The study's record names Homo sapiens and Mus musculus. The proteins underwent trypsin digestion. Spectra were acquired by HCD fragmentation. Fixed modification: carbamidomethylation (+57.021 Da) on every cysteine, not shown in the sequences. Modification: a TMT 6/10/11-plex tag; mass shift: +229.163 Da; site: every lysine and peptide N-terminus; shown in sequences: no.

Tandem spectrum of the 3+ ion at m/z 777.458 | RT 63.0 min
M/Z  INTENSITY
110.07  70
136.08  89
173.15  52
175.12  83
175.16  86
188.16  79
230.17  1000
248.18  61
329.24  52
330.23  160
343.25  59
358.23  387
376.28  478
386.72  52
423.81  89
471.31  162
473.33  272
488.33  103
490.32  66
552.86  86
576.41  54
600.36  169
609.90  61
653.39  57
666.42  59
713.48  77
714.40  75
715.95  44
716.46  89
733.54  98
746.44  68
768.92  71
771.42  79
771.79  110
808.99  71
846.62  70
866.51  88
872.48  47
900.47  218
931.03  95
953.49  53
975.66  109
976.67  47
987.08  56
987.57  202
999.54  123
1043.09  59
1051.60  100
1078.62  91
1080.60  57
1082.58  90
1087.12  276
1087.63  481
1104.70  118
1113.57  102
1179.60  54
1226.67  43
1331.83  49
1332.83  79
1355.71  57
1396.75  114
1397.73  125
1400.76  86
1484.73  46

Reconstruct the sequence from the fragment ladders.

For the precursor at m/z 777.458 in charge state 3+, the neutral mass is 2329.352 Da.

The y series is read from the C-terminus and starts from water plus a proton (19.018):
y1 376.28: +357.26 = K(+229.16)
y2 733.54: +357.26 = K(+229.16)
y3 846.62: +113.08 = L/I
y4 975.66: +129.04 = E
y5 1104.70: +129.04 = E
y7 1331.83: +227.13 = a gap, perhaps A + R, or L/I + N, or Q + V
From: last y ion; to: whole peptide (MH+); difference: 998.53 = unidentified residues

b ladder as read from the N-terminus, with a proton (1.007) as the base:
b1 358.23: +357.22 = Q with the terminal +229.16
b2 471.31: +113.08 = L/I
b3 600.36: +129.05 = E
b4 714.40: +114.04 = N
b5 771.42: +57.02 = G
b6 900.47: +129.05 = E
b7 999.54: +99.07 = V
b8 1113.57: +114.03 = N
b9 1226.67: +113.10 = L/I
b10 1355.71: +129.04 = E

Result: QLENGEVNIEELKK, 2329.346 Da (calculated). The ladders do not distinguish L from I.

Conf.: 99%
Marked peaks: 376.28 (y1), 733.54 (y2), 846.62 (y3), 423.81 (y3++), 975.66 (y4), 488.33 (y4++), 1104.70 (y5), 552.86 (y5++), 1331.83 (y7), 666.42 (y7++), 715.95 (y8++), 808.99 (y10++), 987.08 (y13++), 358.23 (b1), 471.31 (b2), 600.36 (b3), 714.40 (b4), 771.42 (b5), 900.47 (b6), 999.54 (b7), 1113.57 (b8), 1226.67 (b9), 1355.71 (b10), 1484.73 (b11), 330.23 (a1), 771.79 (precursor-NH3+++), 230.17 (cleaved tag), 1332.83 (y7 13C)